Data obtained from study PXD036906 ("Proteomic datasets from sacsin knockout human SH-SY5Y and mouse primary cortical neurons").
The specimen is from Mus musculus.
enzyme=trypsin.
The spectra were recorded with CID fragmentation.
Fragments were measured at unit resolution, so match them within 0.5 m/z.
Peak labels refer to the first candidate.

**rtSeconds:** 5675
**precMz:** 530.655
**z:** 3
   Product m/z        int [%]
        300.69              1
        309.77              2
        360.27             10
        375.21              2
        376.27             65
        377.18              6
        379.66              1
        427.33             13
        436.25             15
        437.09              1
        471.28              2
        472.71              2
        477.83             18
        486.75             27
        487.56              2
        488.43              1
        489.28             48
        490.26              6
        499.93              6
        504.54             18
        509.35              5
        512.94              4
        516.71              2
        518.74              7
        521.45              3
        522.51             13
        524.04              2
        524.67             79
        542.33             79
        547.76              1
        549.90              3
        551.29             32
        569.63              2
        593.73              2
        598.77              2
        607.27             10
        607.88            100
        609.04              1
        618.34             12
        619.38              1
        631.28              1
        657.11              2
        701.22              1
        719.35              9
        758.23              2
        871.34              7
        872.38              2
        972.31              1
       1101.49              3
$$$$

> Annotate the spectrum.
y(4)²⁺ 360.27, y(1) 376.27, y(1) M+1 377.18, b(6)-H2O²⁺ 427.33, b(6)²⁺ 436.25, b(7)-H2O²⁺ 477.83, b(7)²⁺ 486.75, y(2) 489.28, y(2) M+1 490.26, precursor-H2O³⁺ 524.67, b(8)-H2O²⁺ 542.33, b(8)²⁺ 551.29, b(9)-H2O²⁺ 598.77, b(9)²⁺ 607.88, y(3) 618.34, y(3) M+1 619.38, y(4) 719.35, b(5) 758.23, b(6) 871.34, b(6) M+1 872.38, b(8) 1101.49

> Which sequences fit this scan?
[TMT6plex]-QLGETLTELK[TMT6plex], 99%

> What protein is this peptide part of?
SRC kinase signaling inhibitor 1 (Srcin1, Q9QWI6), residues 835 to 844.

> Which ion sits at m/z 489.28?
That's y(2) at m/z 489.28, in other words the last 2 residues (LK), charge 1+.